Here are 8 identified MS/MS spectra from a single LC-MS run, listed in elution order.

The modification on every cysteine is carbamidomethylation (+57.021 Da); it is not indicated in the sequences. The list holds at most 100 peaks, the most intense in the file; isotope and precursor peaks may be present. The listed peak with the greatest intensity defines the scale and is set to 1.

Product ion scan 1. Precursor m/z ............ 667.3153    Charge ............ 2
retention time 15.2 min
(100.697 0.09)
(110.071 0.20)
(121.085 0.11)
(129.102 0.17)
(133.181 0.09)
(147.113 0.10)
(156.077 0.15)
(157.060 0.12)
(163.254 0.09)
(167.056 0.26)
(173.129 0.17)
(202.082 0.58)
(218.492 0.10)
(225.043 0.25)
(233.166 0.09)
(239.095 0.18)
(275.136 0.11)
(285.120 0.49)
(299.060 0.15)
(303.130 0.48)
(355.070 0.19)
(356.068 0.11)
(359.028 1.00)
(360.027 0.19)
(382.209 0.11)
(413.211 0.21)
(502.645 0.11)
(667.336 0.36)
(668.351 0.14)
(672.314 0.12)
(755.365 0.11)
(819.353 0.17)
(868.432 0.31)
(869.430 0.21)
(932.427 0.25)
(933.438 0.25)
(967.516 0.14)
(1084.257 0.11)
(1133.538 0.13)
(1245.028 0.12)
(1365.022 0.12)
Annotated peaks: 147.11 [y1 +K], 413.21 [y3 +HE], 672.31 [y5 +MQ], 819.35 [y6 +M[Oxidation]], 932.43 [y7 +I], 202.08 [b2 +SN], 303.13 [b3 +T], 129.10 [y1-H2O], 868.43 [y7-CH4SO], 285.12 [b3-H2O], 275.14 [a3], 110.07 [immonium H], 869.43 [y7-CH4SO iso1], 933.44 [y7 iso1]
Match: SNTVIM[Oxidation]MQHEK (high, 95%)
Elemental formula: C54H92N16O19S2 | Error: -0.4 ppm

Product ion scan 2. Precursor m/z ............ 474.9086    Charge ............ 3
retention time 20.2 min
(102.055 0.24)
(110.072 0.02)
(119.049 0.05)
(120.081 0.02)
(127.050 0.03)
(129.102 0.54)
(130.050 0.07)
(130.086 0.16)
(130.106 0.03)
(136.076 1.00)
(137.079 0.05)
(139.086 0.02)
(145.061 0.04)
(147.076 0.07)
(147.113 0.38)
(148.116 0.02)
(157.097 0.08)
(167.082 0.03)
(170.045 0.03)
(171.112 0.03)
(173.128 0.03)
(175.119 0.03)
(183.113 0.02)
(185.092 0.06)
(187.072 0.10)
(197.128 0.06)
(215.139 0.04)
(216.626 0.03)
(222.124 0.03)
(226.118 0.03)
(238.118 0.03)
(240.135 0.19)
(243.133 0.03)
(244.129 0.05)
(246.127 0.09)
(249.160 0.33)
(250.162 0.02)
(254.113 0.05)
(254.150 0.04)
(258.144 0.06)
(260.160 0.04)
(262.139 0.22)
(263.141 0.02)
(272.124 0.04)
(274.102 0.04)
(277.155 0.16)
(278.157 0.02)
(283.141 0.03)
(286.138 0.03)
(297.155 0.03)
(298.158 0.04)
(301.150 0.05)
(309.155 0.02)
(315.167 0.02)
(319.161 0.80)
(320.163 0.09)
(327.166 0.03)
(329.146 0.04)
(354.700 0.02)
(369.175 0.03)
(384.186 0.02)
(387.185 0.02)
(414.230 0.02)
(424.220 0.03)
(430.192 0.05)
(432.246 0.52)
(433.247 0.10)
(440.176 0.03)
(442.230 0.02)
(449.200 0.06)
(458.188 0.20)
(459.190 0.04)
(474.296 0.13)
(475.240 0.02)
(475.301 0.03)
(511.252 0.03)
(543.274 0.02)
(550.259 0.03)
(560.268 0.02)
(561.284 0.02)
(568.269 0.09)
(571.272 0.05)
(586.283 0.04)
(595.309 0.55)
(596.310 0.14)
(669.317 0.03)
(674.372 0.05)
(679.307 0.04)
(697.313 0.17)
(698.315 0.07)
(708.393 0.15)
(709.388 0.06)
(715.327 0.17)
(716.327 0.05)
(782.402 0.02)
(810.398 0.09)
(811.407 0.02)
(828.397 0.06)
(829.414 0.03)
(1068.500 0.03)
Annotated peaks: 147.11 [y1 +K], 262.14 [y2 +D], 319.16 [y3 +G], 432.25 [y4 +I], 216.63 [y4^2], 595.31 [y5 +Y], 298.16 [y5^2], 708.39 [y6 +I], 354.70 [y6^2], 258.14 [b2 +EK], 442.23 [b4 +PS], 586.28 [b6 +SG], 715.33 [b7 +E], 129.10 [y1-H2O], 130.09 [y1-NH3], 244.13 [y2-H2O], 301.15 [y3-H2O], 414.23 [y4-H2O], 240.14 [b2-H2O], 424.22 [b4-H2O], 511.25 [b5-H2O], 568.27 [b6-H2O], 697.31 [b7-H2O], 810.40 [b8-H2O], 102.06 [a1], 127.05 [int(SG-H2O)], 145.06 [int(SG)], 157.10 [int(PS-CO)], 167.08 [int(PS-H2O)], 171.11 [int(IG)], 185.09 [int(PS)], 187.07 [int(GE)], 215.14 [int(EI-CO)], 243.13 [int(EI)], 249.16 [int(IY-CO)], 254.11 [int(PSS-H2O)], 272.12 [int(PSS)], 274.10 [int(SGE)], 277.16 [int(IY)], 286.14 [int(IGD)], 329.15 [int(PSSG)], 387.19 [int(SGEI)], 449.20 [int(YIGD)], 458.19 [int(PSSGE)], 571.27 [int(PSSGEI)], 136.08 [immonium Y], 130.11 [y1-H2O iso1], 137.08 [immonium Y iso1], 148.12 [y1 iso1], 250.16 [int(IY-CO) iso1], 263.14 [y2 iso1], 278.16 [int(IY) iso1], 320.16 [y3 iso1], 433.25 [y4 iso1], 459.19 [int(PSSGE) iso1], 596.31 [y5 iso1], 698.32 [b7-H2O iso1], 716.33 [b7 iso1], 811.41 [b8-H2O iso1]
Match: EKPSSGEIYIGDK (very high, 99%)
Elemental formula: C62H99N15O23 | Error: +0.1 ppm

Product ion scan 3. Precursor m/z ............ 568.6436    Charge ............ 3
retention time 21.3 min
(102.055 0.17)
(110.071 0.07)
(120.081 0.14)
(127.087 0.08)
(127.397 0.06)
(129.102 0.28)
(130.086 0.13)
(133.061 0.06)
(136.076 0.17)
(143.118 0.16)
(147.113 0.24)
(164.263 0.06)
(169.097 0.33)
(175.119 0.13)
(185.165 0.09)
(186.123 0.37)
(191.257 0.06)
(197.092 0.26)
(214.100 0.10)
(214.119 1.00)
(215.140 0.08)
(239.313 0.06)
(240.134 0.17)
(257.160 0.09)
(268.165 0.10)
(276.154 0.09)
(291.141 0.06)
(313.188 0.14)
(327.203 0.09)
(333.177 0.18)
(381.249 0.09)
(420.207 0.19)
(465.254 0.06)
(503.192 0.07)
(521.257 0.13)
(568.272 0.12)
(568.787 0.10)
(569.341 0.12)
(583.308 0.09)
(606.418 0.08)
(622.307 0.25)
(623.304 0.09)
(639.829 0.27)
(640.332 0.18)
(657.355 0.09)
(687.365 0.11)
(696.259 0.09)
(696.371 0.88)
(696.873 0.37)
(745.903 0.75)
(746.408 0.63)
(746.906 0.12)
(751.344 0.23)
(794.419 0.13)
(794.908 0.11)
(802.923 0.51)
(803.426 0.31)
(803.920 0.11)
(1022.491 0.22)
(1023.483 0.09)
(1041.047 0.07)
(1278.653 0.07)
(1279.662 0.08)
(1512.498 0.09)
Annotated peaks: 147.11 [y1 +K], 276.15 [y2 +E], 333.18 [y3 +G], 420.21 [y4 +S], 521.26 [y5 +T], 622.31 [y6 +T], 751.34 [y7 +E], 1022.49 [y10 +GTI], 1278.65 [y12 +NK[Methyl]], 639.83 [y12^2], 696.37 [y13^2 +I], 745.90 [y14^2 +V], 802.92 [y15^2 +N], 214.12 [b2 +VN], 313.19 [b3 +V], 129.10 [y1-H2O], 130.09 [y1-NH3], 687.37 [y13-H2O^2], 794.42 [y15-NH3^2], 197.09 [b2-NH3], 186.12 [a2], 215.14 [int(TI)], 257.16 [int(NK[Methyl])], 327.20 [int(NVI)], 102.06 [immonium E], 640.33 [y12^2 iso1], 696.87 [y13^2 iso1], 746.41 [y14^2 iso1], 746.91 [y14^2 iso2], 803.43 [y15^2 iso1], 803.92 [y15^2 iso2], 1279.66 [y12 iso1]
Match: VNVINK[Methyl]GTIETTSGEK (high, 85%)
Elemental formula: C72H126N20O27 | Error: -0.7 ppm

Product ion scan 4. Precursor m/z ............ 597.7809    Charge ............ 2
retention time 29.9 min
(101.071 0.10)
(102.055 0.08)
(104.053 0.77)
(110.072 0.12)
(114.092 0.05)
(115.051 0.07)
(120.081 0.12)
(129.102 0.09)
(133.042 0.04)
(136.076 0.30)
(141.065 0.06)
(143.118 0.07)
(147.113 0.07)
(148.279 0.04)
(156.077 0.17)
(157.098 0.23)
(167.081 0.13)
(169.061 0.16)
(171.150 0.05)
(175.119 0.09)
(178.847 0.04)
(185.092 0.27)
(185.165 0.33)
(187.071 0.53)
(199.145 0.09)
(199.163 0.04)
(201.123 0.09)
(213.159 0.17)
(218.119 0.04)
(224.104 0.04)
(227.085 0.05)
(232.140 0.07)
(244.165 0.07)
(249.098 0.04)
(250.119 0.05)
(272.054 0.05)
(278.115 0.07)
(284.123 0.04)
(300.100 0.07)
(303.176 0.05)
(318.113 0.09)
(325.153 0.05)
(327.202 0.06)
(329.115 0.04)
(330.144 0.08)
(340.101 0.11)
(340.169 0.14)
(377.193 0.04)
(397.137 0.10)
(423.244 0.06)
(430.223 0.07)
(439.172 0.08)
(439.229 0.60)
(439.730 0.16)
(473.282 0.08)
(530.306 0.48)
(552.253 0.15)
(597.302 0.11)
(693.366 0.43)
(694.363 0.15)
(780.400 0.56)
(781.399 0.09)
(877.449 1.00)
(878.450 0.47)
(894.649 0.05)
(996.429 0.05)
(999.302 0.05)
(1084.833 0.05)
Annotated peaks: 175.12 [y1 +R], 232.14 [y2 +G], 303.18 [y3 +A], 473.28 [y5 +GL], 530.31 [y6 +G], 693.37 [y7 +Y], 780.40 [y8 +S], 877.45 [y9 +P], 439.23 [y9^2], 187.07 [b2 +EG], 318.11 [b3 +M], 430.22 [y9-H2O^2], 169.06 [b2-H2O], 300.10 [b3-H2O], 102.06 [a1], 115.05 [int(GG)], 157.10 [int(PS-CO)], 167.08 [int(PS-H2O)], 185.09 [int(PS)], 278.12 [int(YGG)], 104.05 [immonium M], 136.08 [immonium Y], 439.73 [y9^2 iso1], 694.36 [y7 iso1], 781.40 [y8 iso1], 878.45 [y9 iso1]
Match: EGMPSYGGLAGR (very high, 99%)
Elemental formula: C50H79N15O17S | Error: -2.2 ppm

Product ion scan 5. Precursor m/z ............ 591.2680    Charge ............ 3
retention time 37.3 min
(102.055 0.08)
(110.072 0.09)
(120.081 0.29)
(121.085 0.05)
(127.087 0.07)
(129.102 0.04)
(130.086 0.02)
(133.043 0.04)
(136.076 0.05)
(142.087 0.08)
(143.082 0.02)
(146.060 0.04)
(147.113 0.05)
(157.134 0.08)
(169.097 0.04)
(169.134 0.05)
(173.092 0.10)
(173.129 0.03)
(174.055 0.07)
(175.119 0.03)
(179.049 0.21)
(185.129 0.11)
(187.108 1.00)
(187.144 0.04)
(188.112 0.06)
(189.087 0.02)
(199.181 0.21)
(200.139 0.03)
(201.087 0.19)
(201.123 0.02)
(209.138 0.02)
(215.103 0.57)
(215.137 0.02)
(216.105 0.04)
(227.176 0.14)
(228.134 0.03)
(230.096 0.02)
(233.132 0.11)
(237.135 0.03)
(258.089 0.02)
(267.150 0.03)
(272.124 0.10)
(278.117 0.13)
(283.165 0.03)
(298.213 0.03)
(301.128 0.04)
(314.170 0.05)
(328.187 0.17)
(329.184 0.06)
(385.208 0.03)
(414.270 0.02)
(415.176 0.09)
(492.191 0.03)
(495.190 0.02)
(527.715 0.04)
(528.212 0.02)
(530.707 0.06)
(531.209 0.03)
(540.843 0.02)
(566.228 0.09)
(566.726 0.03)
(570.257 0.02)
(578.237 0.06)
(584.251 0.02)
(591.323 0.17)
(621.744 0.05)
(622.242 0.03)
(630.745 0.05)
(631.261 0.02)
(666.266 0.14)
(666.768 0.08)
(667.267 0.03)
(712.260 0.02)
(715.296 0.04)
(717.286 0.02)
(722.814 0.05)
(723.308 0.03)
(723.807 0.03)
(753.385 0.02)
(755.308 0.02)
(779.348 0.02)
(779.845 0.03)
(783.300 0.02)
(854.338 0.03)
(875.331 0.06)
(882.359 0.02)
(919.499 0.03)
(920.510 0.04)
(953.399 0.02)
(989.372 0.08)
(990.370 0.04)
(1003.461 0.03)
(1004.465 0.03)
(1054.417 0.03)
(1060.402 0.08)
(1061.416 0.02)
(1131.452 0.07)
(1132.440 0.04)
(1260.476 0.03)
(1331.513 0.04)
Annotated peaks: 179.05 [y1 +C], 278.12 [y2 +V], 415.18 [y3 +H], 578.24 [y4 +Y], 715.30 [y5 +H], 875.33 [y6 +C], 989.37 [y7 +N], 495.19 [y7^2], 1060.40 [y8 +A], 530.71 [y8^2], 1131.45 [y9 +A], 566.23 [y9^2], 1260.48 [y10 +E], 630.75 [y10^2], 1331.51 [y11 +A], 666.27 [y11^2], 722.81 [y12^2 +L], 779.35 [y13^2 +L], 215.10 [b2 +DV], 328.19 [b3 +L], 621.74 [y10-H2O^2], 187.11 [a2], 143.08 [int(AA)], 157.13 [int(LA-CO)], 173.09 [int(AE-CO)], 185.13 [int(LA)], 199.18 [int(LL-CO)], 201.09 [int(AE)], 209.14 [int(HV-CO)], 227.18 [int(LL)], 237.14 [int(HV)], 272.12 [int(AEA)], 298.21 [int(LLA)], 301.13 [int(HY)], 314.17 [int(LAE)], 385.21 [int(LAEA)], 102.06 [immonium E], 110.07 [immonium H], 133.04 [immonium C(cam)], 136.08 [immonium Y], 188.11 [a2 iso1], 216.11 [b2 iso1], 531.21 [y8^2 iso1], 566.73 [y9^2 iso1], 622.24 [y10-H2O^2 iso1], 666.77 [y11^2 iso1], 667.27 [y11^2 iso2], 779.85 [y13^2 iso1], 990.37 [y7 iso1]
Match: DVLLAEAANCHYHVC (very high, 99%)
Elemental formula: C75H114N22O24S2 | Error: +0.2 ppm

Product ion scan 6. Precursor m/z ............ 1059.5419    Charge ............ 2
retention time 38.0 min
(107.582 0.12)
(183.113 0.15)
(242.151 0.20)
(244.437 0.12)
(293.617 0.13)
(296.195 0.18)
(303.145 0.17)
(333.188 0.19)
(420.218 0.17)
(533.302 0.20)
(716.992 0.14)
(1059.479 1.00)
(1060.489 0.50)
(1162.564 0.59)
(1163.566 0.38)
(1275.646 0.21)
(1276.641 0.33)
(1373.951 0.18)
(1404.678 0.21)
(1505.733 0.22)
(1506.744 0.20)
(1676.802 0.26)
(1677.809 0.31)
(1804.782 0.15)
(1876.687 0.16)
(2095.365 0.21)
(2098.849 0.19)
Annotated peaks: 333.19 [y3 +GTR], 420.22 [y4 +S], 533.30 [y5 +L], 1162.56 [y11], 1275.65 [y12 +I], 1404.68 [y13 +E], 1505.73 [y14 +T], 1676.80 [y16 +GN], 183.11 [b2-H2O], 296.20 [b3-H2O], 242.15 [int(LQ)], 1163.57 [y11 iso1], 1506.74 [y14 iso1], 1677.81 [y16 iso1]
Match: VTLQGNTEIGENSEILSGTR (high, 90%)
Elemental formula: C87H148N26O35 | Error: +4.3 ppm

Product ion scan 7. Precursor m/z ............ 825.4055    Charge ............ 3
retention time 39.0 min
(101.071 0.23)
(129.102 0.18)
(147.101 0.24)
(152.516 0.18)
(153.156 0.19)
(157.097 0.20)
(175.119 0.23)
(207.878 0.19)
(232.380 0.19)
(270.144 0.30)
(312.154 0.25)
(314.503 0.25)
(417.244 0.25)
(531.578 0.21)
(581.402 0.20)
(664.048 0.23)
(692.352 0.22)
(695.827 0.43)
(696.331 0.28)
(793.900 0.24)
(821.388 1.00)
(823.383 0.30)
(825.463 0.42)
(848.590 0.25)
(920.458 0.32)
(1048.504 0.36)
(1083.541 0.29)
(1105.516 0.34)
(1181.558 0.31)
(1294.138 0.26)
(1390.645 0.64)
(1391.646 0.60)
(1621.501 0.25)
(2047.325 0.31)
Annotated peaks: 175.12 [y1 +R], 417.24 [y3 +LE], 821.39 [y7], 920.46 [y8 +V], 1048.50 [y10 +GA], 1105.52 [y11 +G], 1390.65 [y14 +PST], 695.83 [y14^2], 1083.54 [b9], 129.10 [int(VG-CO)], 157.10 [int(VG)], 312.15 [int(PDV)], 101.07 [immonium Q], 696.33 [y14^2 iso1], 1391.65 [y14 iso1]
Match: EKCPDVIIQPSTGGAVGMTDLER as its M+1 isotope (high, 90%)
Elemental formula: C103H173N29O37S2

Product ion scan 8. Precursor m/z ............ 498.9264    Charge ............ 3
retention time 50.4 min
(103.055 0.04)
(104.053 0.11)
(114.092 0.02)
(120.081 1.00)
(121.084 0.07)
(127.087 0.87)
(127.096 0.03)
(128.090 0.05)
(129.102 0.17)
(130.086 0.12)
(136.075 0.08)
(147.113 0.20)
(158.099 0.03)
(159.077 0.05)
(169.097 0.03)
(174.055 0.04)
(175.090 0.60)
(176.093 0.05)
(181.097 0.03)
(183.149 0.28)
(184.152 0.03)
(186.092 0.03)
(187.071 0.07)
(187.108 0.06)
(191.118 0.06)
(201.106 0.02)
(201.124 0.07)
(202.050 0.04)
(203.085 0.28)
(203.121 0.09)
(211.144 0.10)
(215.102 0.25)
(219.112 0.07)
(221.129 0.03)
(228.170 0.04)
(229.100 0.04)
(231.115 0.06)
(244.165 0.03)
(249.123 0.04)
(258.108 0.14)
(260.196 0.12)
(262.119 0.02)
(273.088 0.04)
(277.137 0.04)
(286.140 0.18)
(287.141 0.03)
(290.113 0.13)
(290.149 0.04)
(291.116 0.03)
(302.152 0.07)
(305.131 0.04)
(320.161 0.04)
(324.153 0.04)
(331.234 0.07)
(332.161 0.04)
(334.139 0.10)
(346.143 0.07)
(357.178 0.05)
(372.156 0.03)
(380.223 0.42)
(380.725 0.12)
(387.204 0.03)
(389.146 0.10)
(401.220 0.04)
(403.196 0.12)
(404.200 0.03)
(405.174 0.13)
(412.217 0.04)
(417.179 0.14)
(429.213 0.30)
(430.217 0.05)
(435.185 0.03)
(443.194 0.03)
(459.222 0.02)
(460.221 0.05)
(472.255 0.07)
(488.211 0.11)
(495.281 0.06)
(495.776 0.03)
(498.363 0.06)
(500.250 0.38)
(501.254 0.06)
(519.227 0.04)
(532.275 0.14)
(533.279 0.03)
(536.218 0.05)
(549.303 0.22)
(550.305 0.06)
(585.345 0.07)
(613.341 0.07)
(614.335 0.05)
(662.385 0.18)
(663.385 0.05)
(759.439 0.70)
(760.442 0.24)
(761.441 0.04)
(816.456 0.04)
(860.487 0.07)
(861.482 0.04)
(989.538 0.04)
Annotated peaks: 147.11 [y1 +K], 260.20 [y2 +L], 331.23 [y3 +A], 549.30 [y4 +W[Dioxidation]], 662.39 [y5 +I], 759.44 [y6 +P], 380.22 [y6^2], 860.49 [y7 +T], 203.09 [b2 +AM], 302.15 [b3 +V], 417.18 [b4 +D], 129.10 [y1-H2O], 130.09 [y1-NH3], 532.28 [y4-NH3], 989.54 [y8-H2O], 495.28 [y8-H2O^2], 175.09 [a2], 159.08 [int(DA-CO)], 183.15 [int(PI-CO)], 187.07 [int(DA)], 187.11 [int(VD-CO)], 191.12 [int(AF-CO)], 203.12 [int(MV-CO)], 211.14 [int(PI)], 215.10 [int(VD)], 219.11 [int(AF)], 221.13 [int(FT-CO)], 231.12 [int(MV)], 249.12 [int(FT)], 262.12 [int(W[Dioxidation]A-CO)], 286.14 [int(VDA)], 290.11 [int(W[Dioxidation]A)], 320.16 [int(AFT)], 332.16 [int(IW[Dioxidation])], 334.14 [int(DAF)], 346.14 [int(MVD)], 403.20 [int(IW[Dioxidation]A)], 429.21 [int(PIW[Dioxidation])], 435.19 [int(DAFT)], 500.25 [int(PIW[Dioxidation]A)], 104.05 [immonium M], 120.08 [immonium F], 121.08 [immonium F iso1], 176.09 [a2 iso1], 184.15 [int(PI-CO) iso1], 287.14 [int(VDA) iso1], 291.12 [int(W[Dioxidation]A) iso1], 380.73 [y6^2 iso1], 404.20 [int(IW[Dioxidation]A) iso1], 430.22 [int(PIW[Dioxidation]) iso1], 501.25 [int(PIW[Dioxidation]A) iso1], 533.28 [y4-NH3 iso1], 550.31 [y4 iso1], 663.39 [y5 iso1], 760.44 [y6 iso1], 761.44 [y6 iso2]
Match: AMVDAFTPIW[Dioxidation]ALK (high, 90%)
Elemental formula: C70H107N15O19S | Error: -1.0 ppm

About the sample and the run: enzyme=trypsin. MS instrument: Q Exactive HF | fragmentation: HCD.